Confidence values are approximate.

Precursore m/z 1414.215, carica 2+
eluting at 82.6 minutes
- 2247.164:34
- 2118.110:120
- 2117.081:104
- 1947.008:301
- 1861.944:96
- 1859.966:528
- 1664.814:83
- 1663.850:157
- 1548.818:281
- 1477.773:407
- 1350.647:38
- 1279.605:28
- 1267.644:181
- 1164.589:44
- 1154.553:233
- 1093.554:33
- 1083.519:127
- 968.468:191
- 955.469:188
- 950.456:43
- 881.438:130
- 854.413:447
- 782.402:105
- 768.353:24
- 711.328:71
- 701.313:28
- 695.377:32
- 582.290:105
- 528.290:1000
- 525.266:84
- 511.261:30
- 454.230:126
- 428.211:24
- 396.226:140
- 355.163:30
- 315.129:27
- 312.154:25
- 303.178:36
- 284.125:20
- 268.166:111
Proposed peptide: GEPAVQEGLSPVDAPILAQTPNDPQQR
Confidence: almost certain, 99%
Molecular formula: C121H195N35O43
Cleavages seen: 18 of 26
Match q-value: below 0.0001
From protein: ABC polyamine transporter, periplasmic substrate-binding protein (Pden_4502, A1BAM2)
Protein positions: 320-346
Taxon: Paracoccus denitrificans
Residues whose order the peaks leave open: G1-P3, P11-V12, P15-I16, P21-D23, P24-Q25, Q26-R27
Annotated peaks: y2 (303.178); y4 (528.290); y7 (854.413); y8 (955.469); y9 (1083.519); y10 (1154.553); y11 (1267.644); y13 (1477.773); y14 (1548.818); y15 (1663.850); y17 (1859.966); y18 (1947.008); y20 (2117.081); b3 (284.125); b4 (355.163); b5 (454.230); b6 (582.290); b7 (711.328); b8 (768.353); b9 (881.438); b10 (968.468); b12 (1164.589); b13 (1279.605); b14 (1350.647); y4-NH3 (511.261); b10-H2O (950.456); int(PAV) (268.166); int(PVD) (312.154); int(QEG) (315.129); int(PAVQ) (396.226); int(PAVQE) (525.266)

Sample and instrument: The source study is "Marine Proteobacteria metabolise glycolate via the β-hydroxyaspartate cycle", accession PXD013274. Species: Paracoccus denitrificans PD1222. Conditions of this sample: strain: PD1222; material: cells; time: mid-exponential phase; extract: SDS lysate, tryptic peptides (SP3). The proteins had been digested by trypsin. Acquired on Q Exactive.